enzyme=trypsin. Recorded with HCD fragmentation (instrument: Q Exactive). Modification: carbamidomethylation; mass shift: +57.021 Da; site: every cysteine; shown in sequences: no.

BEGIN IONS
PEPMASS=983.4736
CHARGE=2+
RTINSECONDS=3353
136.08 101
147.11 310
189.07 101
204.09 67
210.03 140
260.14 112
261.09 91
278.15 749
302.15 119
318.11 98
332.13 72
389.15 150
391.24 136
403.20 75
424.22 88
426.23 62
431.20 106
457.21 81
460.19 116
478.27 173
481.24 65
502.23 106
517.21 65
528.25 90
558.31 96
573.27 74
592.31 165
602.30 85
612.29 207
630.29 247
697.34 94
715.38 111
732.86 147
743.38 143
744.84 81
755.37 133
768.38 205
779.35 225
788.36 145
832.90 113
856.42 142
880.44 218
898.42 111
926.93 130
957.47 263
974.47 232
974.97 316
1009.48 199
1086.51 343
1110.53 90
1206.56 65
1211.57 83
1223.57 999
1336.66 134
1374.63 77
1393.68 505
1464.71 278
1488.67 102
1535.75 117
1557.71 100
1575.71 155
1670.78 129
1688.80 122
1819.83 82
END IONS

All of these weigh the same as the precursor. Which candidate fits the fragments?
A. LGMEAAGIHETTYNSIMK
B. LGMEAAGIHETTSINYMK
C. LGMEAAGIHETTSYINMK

It is A, LGMEAAGIHETTYNSIMK. Matched b and y ions per candidate: 38 for A, 30 for B and 30 for C.

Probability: 99%
Fragment annotation:
| m/z | ion |
|---|---|
| 1223.57 | y10 |
| 278.15 | y2 |
| 1393.68 | y12 |
| 1086.51 | y9 |
| 974.97 | p-NH3++ |
| 147.11 | y1 |
| 1464.71 | y13 |
| 957.47 | y8 |
| 630.29 | b7 |
| 974.47 | p-H2O++ |
| 779.35 | b15-H2O++ |
| 880.44 | b9 |
| 612.29 | y10++ |
| 768.38 | y14++ |
| 1009.48 | b10 |
| 478.27 | y4 |
| 592.31 | y5 |
| 1575.71 | b15 |
| 389.15 | internal-GMEA |
| 732.86 | y13++ |
| 788.36 | b15++ |
| 743.38 | b8 |
| 856.42 | y7 |
| 391.24 | y3 |
| 1336.66 | y11 |
| 755.37 | y6 |
| 926.93 | y17++ |
| 1670.78 | b16-H2O |
| 1688.80 | b16 |
| 302.15 | b3 |
| 1535.75 | y14 |
| 832.90 | y15++ |
| 260.14 | y2-H2O |
| 715.38 | a8 |
| 898.42 | y16++ |
| 502.23 | b5 |
| 431.20 | b4 |
| 1488.67 | b14 |
| 136.08 | immonium Y |
| 189.07 | internal-GM |
| 1557.71 | b15-H2O |
| 318.11 | internal-GME |
| 697.34 | y12++ |
| 261.09 | internal-ME |
| 1110.53 | b11 |
| 602.30 | a7 |
| 1211.57 | b12 |
| 1819.83 | b17 |
| 744.84 | b14++ |
| 1374.63 | b13 |
| 403.20 | a4 |
| 573.27 | b6 |
| 332.13 | internal-MEA |
| 481.24 | internal-IHET |